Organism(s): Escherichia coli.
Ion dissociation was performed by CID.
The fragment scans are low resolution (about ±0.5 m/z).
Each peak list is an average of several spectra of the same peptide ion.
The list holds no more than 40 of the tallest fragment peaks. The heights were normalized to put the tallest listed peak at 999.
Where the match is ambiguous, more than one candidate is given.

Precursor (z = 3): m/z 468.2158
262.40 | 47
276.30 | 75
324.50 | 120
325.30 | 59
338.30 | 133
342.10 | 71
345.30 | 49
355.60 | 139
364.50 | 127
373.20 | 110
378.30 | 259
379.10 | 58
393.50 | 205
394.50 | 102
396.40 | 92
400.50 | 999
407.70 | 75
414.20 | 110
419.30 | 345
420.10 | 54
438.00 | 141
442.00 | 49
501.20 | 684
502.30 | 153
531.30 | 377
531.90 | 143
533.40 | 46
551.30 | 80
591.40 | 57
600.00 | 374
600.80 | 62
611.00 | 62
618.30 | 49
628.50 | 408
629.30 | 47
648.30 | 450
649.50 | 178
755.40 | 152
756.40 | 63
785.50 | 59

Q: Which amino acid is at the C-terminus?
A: Arginine (R)

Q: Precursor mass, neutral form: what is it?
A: M = (m/z − 1.00728) × 3 = 1401.626 Da.

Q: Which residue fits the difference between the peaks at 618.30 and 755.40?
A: The two peaks differ by 137.10; this matches histidine (H), residue mass 137.06.

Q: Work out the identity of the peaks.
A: y2 = 338.30, y3 = 501.20, y4 = 648.30, y5 = 785.50, y5^2+ = 393.50, y7^2+ = 531.30, y8^2+ = 600.00, y8^3+ = 400.50, y9^2+ = 628.50, y9^3+ = 419.30, b3 = 342.10, b5 = 618.30, b6 = 755.40, b6^2+ = 378.30, b8^2+ = 533.40, y3 M+1 = 502.30, b6 M+1 = 756.40

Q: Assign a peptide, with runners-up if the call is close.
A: FGHFEHFYYR (high)

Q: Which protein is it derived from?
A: Protein nucleotidyltransferase SelO (selO, P77649), residues 178 to 187.

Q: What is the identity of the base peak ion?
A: m/z 400.50 is assigned as y8^3+, that is, the last 8 residues (HFEHFYYR), charge 3+.